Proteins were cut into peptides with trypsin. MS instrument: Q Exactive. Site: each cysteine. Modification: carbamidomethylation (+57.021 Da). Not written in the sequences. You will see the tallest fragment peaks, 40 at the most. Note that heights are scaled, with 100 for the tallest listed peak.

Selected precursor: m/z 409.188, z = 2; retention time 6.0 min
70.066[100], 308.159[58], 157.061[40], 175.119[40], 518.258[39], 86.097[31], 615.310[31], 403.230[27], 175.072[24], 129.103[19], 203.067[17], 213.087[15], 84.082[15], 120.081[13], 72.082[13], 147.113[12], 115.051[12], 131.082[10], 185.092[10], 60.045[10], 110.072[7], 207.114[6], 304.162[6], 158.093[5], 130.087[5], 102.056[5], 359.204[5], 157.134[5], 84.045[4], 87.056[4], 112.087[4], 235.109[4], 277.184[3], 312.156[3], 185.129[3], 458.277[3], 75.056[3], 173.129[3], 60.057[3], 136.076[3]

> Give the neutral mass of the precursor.
Neutral mass = 2 × (m/z − 1.00728) = 816.361 Da.

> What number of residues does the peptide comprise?
It has 7 residues.

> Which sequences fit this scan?
SDPDVER
Estimated confidence: high

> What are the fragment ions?
60.045 = a1, 70.066 = imm(P), 72.082 = imm(V), 84.045 = imm(E-H2O), 102.056 = imm(E), 112.087 = imm(R-NH3), 158.093 = y1-NH3, 175.072 = a2, 175.119 = y1, 185.092 = internal DP-CO, 203.067 = b2, 213.087 = internal DP, 304.162 = y2, 308.159 = y5²⁺, 312.156 = internal PDV, 403.230 = y3, 518.258 = y4, 615.310 = y5

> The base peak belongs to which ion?
Ion: imm(P). m/z: 70.066. Corresponds to the immonium ion of proline.

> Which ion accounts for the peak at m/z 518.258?
m/z 518.258, ion y4, the last 4 residues (DVER), charge 1+.